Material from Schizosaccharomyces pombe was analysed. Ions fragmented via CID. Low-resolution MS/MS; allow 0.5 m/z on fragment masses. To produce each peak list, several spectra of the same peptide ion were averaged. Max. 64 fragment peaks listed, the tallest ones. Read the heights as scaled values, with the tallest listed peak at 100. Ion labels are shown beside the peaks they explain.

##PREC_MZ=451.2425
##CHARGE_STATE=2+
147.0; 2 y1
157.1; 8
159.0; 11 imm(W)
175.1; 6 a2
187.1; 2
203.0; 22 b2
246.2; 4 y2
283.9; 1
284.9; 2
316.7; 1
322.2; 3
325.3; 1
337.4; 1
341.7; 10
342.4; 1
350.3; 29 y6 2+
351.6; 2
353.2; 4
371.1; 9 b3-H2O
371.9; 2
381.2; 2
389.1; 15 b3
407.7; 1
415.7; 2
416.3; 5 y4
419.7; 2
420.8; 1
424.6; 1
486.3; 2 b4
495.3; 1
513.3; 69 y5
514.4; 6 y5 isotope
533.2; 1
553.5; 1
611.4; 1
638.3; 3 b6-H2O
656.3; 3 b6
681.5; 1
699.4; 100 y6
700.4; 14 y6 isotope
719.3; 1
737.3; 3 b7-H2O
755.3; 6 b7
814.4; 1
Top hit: SDWPGLVK 0.99
PTMs: none
Elemental formula: C42H64N10O12
Intensity explained: 84%
Bonds covered: 5 of 7
Protein: ATP-dependent 6-phosphofructokinase (pfk1, O42938)
Position in protein: 309-316
Protein's organism: Schizosaccharomyces pombe
Order taken from the database: S1-D2, G5-L6